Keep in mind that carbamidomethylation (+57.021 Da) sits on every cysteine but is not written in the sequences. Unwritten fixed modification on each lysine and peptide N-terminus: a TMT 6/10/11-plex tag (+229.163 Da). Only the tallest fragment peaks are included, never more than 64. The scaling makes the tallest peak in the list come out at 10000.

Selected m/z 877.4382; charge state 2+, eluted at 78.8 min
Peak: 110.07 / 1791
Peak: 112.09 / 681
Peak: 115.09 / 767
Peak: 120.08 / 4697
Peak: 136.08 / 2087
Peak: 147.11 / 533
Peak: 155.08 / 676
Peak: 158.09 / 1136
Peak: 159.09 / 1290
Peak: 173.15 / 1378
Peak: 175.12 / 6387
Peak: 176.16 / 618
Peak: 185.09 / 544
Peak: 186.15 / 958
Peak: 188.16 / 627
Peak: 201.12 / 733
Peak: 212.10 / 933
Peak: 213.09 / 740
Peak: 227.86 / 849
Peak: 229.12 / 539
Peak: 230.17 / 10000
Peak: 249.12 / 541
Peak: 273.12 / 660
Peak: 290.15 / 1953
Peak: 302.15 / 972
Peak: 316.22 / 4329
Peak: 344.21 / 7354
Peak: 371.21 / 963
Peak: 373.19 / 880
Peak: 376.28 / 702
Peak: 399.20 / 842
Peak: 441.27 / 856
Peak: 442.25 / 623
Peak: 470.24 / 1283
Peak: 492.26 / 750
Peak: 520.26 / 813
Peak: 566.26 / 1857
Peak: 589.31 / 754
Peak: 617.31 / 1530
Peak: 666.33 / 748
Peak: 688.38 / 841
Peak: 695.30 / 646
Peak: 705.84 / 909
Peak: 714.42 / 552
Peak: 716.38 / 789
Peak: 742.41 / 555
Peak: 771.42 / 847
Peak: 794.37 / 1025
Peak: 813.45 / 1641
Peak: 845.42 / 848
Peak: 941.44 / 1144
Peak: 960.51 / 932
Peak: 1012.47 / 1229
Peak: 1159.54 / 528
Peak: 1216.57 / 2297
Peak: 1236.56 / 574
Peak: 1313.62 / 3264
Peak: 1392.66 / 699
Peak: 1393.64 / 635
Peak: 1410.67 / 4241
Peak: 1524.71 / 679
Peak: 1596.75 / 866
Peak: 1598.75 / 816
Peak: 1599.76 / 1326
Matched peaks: 112.09 imm R-NH3 | 120.08 imm F | 155.08 internal-PG | 158.09 y1-NH3 | 175.12 y1 | 201.12 internal-VE-CO | 229.12 internal-VE | 230.17 cleaved tag | 273.12 y2-NH3 | 290.15 y2 | 302.15 internal-PGF | 316.22 a1 | 344.21 b1 | 373.19 internal-PGFA | 399.20 internal-PPGF | 441.27 b2 | 470.24 internal-PPGFA | 520.26 internal-PGFAF | 566.26 y4 | 617.31 internal-PPGFAF | 695.30 y5 | 705.84 y12^2+ | 742.41 b5 | 794.37 y6 | 813.45 b6 | 941.44 y7 | 960.51 b7 | 1012.47 y8 | 1159.54 y9 | 1216.57 y10 | 1313.62 y11 | 1392.66 y12-H2O | 1393.64 y12-NH3 | 1410.67 y12
Putative peptide: NPPGFAFVEFEDR
Probability correct: 0.99
PTMs: only the fixed ones; Elemental formula: C79[13C]4H117N18[15N]O23; Backbone bonds with an ion: 11 of 12; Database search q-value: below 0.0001; Neutral mass: 1752.862 Da

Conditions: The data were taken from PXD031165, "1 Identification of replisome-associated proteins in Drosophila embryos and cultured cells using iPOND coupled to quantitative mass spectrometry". The sample was taken from Drosophila melanogaster. Sample details: extract: iPOND streptavidin pull-down of EdU-labelled nascent chromatin; multiplexed conditions: EdU pulse and thymidine chase replicates. Cleavage enzyme: trypsin. Fragmentation mode: HCD.